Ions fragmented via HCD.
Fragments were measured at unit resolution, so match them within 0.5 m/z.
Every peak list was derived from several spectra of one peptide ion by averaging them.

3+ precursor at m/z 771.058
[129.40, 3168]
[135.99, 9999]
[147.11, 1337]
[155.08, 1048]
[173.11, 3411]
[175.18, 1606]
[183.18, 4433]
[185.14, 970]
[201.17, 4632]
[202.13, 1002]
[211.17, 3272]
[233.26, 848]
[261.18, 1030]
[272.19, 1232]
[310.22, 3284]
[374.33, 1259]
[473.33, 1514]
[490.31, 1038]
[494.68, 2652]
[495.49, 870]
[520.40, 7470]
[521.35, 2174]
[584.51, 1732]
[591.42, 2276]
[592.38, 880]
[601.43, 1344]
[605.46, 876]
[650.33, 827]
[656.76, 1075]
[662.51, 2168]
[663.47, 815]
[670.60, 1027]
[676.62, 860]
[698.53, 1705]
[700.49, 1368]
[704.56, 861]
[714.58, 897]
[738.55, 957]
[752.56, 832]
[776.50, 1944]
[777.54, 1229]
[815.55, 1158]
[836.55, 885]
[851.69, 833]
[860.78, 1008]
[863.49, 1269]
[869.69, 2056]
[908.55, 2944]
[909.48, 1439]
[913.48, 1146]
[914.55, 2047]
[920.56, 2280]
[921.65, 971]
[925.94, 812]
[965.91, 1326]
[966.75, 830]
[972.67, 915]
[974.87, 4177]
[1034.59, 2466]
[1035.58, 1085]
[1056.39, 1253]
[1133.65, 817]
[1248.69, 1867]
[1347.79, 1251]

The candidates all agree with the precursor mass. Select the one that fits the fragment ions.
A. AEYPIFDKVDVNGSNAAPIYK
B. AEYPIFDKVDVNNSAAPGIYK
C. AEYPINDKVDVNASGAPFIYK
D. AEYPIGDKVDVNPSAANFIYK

(A)

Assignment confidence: very strong
Fragment ions: 135.99 is Imm-Y | 147.11 is y1 | 173.11 is a2 | 183.18 is b2-18 | 201.17 is b2 | 310.22 is y2 | 520.40 is y4 | 521.35 is y4 M+1 | 591.42 is y5 | 592.38 is y5 M+1 | 650.33 is y18^3 | 662.51 is y6 | 663.47 is y6 M+1 | 738.55 is y14^2 | 776.50 is y7 | 777.54 is y7 M+1 | 836.55 is b7 | 863.49 is y8 | 869.69 is y16^2 | 920.56 is y9 | 921.65 is y9 M+1 | 925.94 is y17^2 | 974.87 is y18^2 | 1034.59 is y10 | 1035.58 is y10 M+1 | 1056.39 is y19^2 | 1133.65 is y11 | 1248.69 is y12 | 1347.79 is y13